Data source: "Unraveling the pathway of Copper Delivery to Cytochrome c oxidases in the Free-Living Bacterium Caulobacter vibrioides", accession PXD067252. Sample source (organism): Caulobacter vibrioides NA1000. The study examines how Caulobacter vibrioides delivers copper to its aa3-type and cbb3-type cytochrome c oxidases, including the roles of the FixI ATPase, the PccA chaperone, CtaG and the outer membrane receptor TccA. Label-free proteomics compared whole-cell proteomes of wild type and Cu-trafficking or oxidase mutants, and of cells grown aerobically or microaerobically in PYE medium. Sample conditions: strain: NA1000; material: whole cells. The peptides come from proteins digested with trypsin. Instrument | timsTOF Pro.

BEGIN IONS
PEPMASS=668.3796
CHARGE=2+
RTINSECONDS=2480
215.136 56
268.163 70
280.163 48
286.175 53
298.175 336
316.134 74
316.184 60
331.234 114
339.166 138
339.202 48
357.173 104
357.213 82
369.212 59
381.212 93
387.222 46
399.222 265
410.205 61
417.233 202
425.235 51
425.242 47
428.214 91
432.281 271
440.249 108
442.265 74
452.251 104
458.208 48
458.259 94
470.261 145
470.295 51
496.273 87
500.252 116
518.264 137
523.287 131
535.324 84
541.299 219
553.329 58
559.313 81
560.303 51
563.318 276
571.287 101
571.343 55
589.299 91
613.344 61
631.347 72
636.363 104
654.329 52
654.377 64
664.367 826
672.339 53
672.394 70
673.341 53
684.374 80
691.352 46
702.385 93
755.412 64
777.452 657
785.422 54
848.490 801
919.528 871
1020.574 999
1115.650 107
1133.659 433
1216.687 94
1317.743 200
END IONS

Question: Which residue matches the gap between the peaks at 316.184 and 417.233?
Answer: For a gap of 101.049, the match is threonine (T), with residue mass 101.048.

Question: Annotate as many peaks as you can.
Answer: 1020.574 y10, 919.528 y9, 664.367 y6, 848.490 y8, 777.452 y7, 1133.659 y11, 298.175 b3-H2O, 563.318 y5, 432.281 y4, 399.222 b4-H2O, 541.299 b6-H2O, 417.233 b4, 470.261 b5-H2O, 331.234 y3, 1115.650 y11-H2O, 1216.687 y12-H2O, 357.213 LTAA internal, 559.313 b6, 268.163 LTA-H2O internal, 672.394 b7, 654.377 b7-H2O, 316.184 b3, 286.175 LTA internal, 387.222 TLTA internal

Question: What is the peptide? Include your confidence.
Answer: TTLTAAITMTLAK, very strong, 99%

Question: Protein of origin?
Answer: Elongation factor Tu (tufA, Q99QM0), residues 26 to 38.